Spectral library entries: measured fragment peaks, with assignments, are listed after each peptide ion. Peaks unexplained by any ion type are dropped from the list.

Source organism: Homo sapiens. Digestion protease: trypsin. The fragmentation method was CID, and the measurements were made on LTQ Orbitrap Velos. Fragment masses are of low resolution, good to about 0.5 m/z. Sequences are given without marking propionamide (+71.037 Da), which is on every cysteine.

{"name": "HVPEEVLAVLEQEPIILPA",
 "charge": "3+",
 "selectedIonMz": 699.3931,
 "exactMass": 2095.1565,
 "peakList": {"300.32": [2, "y3"], "487.90": [9, "b9 2+"], "544.56": [3, "b10 2+"], "592.39": [3, "b5"], "623.53": [9, "y6"], "673.19": [4, "b12 2+"], "752.53": [6, "y7"], "842.77": [3, "b15 2+"], "875.57": [2, "b8"], "880.63": [3, "y8"], "899.27": [43, "b16 2+"], "955.78": [100, "b17 2+"], "974.70": [9, "b9"], "1009.64": [3, "y9"]}}
Chance of being right: 99%

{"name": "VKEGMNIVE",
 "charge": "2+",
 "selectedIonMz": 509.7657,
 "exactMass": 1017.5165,
 "peakList": {"148.16": [30, "y1"], "228.23": [17, "b2"], "247.08": [42, "y2"], "357.41": [10, "b3"], "436.27": [53, "b8 2+"], "456.30": [9, "y4-H2O"], "474.32": [28, "y4"], "527.26": [10, "b5-H2O"], "545.28": [36, "b5"], "644.39": [17, "y6-H2O"], "659.34": [10, "b6"], "662.43": [14, "y6"], "772.44": [83, "b7"], "773.48": [29, "b7 13C"], "791.44": [36, "y7"], "792.45": [10, "y7 13C"], "871.58": [100, "b8"], "872.59": [46, "b8 13C"]}}
Chance of being right: 99%

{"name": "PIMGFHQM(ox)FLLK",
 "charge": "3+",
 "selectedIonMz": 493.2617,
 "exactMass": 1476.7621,
 "peakList": {"183.24": [15, "a2"], "211.19": [8, "b2"], "569.00": [14, "y9 2+"], "610.05": [12, "b10 2+"], "634.52": [100, "y10 2+"], "683.34": [2, "b6"], "691.23": [28, "y11 2+"]}}
Chance of being right: 99%

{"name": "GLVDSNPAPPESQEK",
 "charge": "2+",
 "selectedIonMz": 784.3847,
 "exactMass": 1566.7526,
 "peakList": {"472.21": [4, "b5"], "491.23": [7, "y4"], "568.23": [7, "b6-H2O"], "569.22": [9, "b6-NH3"], "570.39": [4, "b6-NH3 13C"], "586.26": [9, "b6"], "717.33": [7, "y6"], "736.35": [16, "b8-H2O"], "754.39": [42, "b8"], "755.35": [13, "b8 13C"], "775.50": [12, "prec-H2O 2+"], "796.39": [4, "y7-H2O"], "814.44": [100, "y7"], "815.41": [29, "y7 13C"], "885.51": [4, "y8"], "982.52": [61, "y9"], "983.56": [25, "y9 13C"], "1096.57": [6, "y10"], "1097.58": [3, "y10 13C"], "1183.66": [5, "y11"], "1298.75": [3, "y12"], "1299.68": [3, "y12 13C"]}}
Chance of being right: 99%